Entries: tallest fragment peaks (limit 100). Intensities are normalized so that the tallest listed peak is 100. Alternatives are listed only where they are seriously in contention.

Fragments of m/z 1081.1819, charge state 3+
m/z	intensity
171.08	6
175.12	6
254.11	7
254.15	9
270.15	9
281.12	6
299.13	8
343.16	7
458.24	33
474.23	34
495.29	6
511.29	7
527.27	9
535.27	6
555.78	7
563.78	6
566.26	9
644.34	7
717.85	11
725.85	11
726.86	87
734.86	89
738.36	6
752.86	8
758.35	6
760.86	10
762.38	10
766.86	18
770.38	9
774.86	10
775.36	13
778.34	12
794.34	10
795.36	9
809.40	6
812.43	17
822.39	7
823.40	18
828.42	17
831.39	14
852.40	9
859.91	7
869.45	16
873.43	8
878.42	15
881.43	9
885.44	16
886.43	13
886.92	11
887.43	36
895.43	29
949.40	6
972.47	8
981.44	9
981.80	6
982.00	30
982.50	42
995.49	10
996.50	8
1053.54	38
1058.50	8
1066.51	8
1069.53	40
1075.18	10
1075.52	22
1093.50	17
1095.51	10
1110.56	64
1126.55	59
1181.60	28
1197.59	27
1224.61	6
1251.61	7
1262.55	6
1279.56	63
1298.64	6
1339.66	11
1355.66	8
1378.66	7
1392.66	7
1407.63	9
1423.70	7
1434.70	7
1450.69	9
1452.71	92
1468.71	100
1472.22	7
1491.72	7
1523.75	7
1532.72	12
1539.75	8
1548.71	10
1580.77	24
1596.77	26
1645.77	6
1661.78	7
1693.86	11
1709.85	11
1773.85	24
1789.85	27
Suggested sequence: GPSGPP[+15.9949]GP[+15.9949]DGNKGEP[+15.9949]GVLGAPGTAGPSGPSGLP[+15.9949]GER - 55% / GPSGPP[+15.9949]GP[+15.9949]DGNKGEPGVLGAP[+15.9949]GTAGPSGPSGLP[+15.9949]GER - 10%
These differ only in where the modification sits.
Annotated peaks (top candidate): 171.08: int. P[+15.9949]G; 175.12: y1; 270.15: int. P[+15.9949]GV; 281.12: b4-H2O; 299.13: b4; 474.23: y4; 511.29: int. P[+15.9949]GVLGA; 535.27: y11^2; 563.78: y12^2; 566.26: b7; 644.34: y6; 717.85: y16-H2O^2; 726.86: y16^2; 762.38: y17^2; 774.86: b17^2; 775.36: b17^2 M+1; 794.34: b9; 822.39: b18-H2O^2; 828.42: y8; 831.39: b18^2; 859.91: b19^2; 885.44: y9; 886.43: b20-H2O^2; 886.92: b20-NH3^2; 895.43: b20^2; 972.47: y10; 982.00: y22^2; 1058.50: b24^2; 1069.53: y11; 1075.18: precursor-H2O^3; 1075.52: precursor-NH3^3; 1093.50: b12; 1126.55: y12; 1197.59: y13; 1224.61: y27^2; 1262.55: b14-NH3; 1279.56: b14; 1298.64: y14; 1355.66: y15; 1423.70: y31^2; 1434.70: y16-H2O; 1452.71: y16; 1472.22: y32^2; 1491.72: y33-H2O^2; 1523.75: y17; 1548.71: b17; 1580.77: y18; 1661.78: b18; 1693.86: y19; 1789.85: b20

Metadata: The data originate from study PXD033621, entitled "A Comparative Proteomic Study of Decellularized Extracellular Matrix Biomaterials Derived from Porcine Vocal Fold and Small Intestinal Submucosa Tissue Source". Origin (species): Sus scrofa. Sample details: material: vocal fold; treatment: decellularized. Proteins were subjected to digestion with trypsin. The instrument in this experiment was Orbitrap Fusion.